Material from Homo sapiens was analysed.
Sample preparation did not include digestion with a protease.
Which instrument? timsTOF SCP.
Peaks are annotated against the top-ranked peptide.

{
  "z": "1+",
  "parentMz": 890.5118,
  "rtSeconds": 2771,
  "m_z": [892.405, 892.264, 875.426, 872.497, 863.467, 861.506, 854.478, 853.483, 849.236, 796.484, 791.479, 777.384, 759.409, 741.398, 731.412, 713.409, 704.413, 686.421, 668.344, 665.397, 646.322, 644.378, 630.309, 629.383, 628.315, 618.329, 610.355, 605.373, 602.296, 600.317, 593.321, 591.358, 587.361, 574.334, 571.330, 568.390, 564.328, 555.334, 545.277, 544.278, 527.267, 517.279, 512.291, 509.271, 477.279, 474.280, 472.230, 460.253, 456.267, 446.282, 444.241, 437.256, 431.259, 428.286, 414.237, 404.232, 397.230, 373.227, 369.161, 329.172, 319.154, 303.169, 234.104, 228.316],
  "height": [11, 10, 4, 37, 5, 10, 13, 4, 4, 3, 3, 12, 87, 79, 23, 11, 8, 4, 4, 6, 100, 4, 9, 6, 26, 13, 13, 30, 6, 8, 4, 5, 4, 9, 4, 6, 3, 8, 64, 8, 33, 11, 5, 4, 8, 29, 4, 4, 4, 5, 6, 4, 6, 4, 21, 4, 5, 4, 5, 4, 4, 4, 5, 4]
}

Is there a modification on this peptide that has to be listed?
No, none.

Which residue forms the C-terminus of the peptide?
The residue is leucine or isoleucine (L/I).

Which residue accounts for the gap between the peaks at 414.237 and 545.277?
Delta = 131.040; match: methionine (M) (residue mass 131.040).

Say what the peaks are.
| m/z | ion |
|---|---|
| 477.279 | y4 |
| 605.373 | y5 |
| 414.237 | b4 |
| 545.277 | b5 |
| 646.322 | b6 |
| 759.409 | b7 |
| 587.361 | y5-18 |
| 686.421 | y6-18 |
| 527.267 | b5-18 |
| 628.315 | b6-18 |
| 741.398 | b7-18 |
| 517.279 | a5 |
| 618.329 | a6 |
| 731.412 | a7 |
| 872.497 | p-18 |
| 460.253 | internal VKMT |
| 474.280 | internal KMTI |

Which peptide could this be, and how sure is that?
DAVKMTII (confident, 99%)